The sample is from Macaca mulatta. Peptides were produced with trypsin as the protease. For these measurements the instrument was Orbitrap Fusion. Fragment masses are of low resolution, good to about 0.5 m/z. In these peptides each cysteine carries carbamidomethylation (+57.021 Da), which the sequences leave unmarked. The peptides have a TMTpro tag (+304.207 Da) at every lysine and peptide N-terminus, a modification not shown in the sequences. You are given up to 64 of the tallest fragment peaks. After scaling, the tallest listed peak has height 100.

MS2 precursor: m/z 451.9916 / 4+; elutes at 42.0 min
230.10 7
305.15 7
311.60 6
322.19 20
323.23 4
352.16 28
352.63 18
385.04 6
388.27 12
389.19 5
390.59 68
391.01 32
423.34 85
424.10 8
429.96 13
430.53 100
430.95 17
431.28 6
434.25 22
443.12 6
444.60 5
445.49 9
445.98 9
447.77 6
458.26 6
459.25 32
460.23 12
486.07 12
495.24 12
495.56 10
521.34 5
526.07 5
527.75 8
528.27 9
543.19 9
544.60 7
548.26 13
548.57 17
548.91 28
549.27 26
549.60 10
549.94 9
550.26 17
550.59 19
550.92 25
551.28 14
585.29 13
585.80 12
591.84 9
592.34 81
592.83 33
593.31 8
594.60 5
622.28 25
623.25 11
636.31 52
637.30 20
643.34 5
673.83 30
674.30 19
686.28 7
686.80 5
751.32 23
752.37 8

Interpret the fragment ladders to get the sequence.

The precursor sits at m/z 451.9916 with charge 4+, so the neutral mass is 1803.937 Da.

Start at 19.018 (water plus a proton) and follow the y series from the C-terminus:
y2 322.19: +303.17 = a gap, perhaps F + R, or M(+15.99) + R
y3 459.25: +137.06 = H
y4 622.28: +163.03 = Y
Taking the last y ion from MH+ leaves 1182.66 = a stretch of undetermined residues

b series from the N-terminal end, starting value H+ (1.007):
b1 434.25: +433.24 = E with the terminal +304.21
b2 521.34: +87.09 = S
b3 636.31: +114.97 = D
b4 751.32: +115.01 = D

b 751.32 plus y 622.28 differs from the neutral mass plus two protons by 432.35 = K(+304.21)

These singly charged ions give only part of the sequence: ESDDKYH<303.17>.

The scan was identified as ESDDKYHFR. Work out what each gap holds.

303.17 Da is FR, whose residues add up to 303.170.
Its calculated mass is 1803.940 Da, and the precursor gives 1803.937.

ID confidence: 99%
Fragment matches:
- b5++, 592.34
- y6+++, 390.59
- b3+, 636.31
- y3+, 459.25
- b6++, 673.83
- y4+, 622.28
- b4+, 751.32
- b1+, 434.25
- b3+ iso1, 637.30
- y2+, 322.19
- y6++, 585.29
- y3+ iso1, 460.23
- y4+ iso1, 623.25
- y5++, 528.27
- b4+ iso1, 752.37
- y3++, 230.10
- y8++, 686.28
- y2-NH3+, 305.15
- y4++, 311.60
- b2+, 521.34